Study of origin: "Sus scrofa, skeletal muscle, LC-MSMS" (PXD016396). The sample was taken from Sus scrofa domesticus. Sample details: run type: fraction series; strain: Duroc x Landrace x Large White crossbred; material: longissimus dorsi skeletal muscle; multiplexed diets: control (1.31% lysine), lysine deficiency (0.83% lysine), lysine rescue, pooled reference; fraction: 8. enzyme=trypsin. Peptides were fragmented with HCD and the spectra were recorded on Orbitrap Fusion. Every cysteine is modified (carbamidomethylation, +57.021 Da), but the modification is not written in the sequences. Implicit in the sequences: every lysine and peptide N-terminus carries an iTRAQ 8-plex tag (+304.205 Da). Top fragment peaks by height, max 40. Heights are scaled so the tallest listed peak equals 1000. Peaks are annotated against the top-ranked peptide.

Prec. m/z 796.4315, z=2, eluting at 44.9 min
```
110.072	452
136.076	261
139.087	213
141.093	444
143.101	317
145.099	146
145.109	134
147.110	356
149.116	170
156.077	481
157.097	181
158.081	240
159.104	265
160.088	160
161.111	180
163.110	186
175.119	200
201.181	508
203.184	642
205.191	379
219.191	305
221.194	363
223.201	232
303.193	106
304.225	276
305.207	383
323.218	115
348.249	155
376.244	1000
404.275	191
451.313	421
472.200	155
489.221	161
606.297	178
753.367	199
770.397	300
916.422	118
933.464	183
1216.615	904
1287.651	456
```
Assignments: 175.119 (y1), 489.221 (y4), 770.397 (y7), 933.464 (y8), 1216.615 (y11), 376.244 (b1), 472.200 (y4-NH3), 753.367 (y7-NH3), 916.422 (y8-NH3), 348.249 (a1), 136.076 (immonium Y)
Call: APSVYPLAPCGR - moderate, 80%
Precursor neutral mass: 1590.848 Da